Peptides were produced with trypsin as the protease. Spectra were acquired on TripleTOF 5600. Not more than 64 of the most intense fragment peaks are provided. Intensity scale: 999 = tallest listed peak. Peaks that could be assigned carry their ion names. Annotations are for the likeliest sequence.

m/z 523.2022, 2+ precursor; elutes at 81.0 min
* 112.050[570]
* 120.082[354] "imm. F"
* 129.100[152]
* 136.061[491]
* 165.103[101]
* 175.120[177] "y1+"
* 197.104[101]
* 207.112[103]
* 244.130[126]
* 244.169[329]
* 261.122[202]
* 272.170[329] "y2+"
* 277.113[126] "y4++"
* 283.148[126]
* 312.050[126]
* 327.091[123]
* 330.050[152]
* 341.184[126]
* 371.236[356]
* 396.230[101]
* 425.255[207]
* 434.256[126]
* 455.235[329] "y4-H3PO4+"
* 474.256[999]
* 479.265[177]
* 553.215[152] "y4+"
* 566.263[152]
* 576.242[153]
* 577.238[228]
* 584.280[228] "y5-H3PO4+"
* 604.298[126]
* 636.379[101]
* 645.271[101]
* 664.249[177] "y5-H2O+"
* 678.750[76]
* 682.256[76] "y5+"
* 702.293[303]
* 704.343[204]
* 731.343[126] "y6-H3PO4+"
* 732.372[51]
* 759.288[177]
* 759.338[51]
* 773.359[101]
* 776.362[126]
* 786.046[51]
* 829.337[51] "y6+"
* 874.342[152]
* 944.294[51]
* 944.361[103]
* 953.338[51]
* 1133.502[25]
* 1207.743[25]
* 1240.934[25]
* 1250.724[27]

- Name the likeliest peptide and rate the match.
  {"ESFENS(+79.97)PR": 0.99}

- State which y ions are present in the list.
  y1, y2, y4, y5 and y6.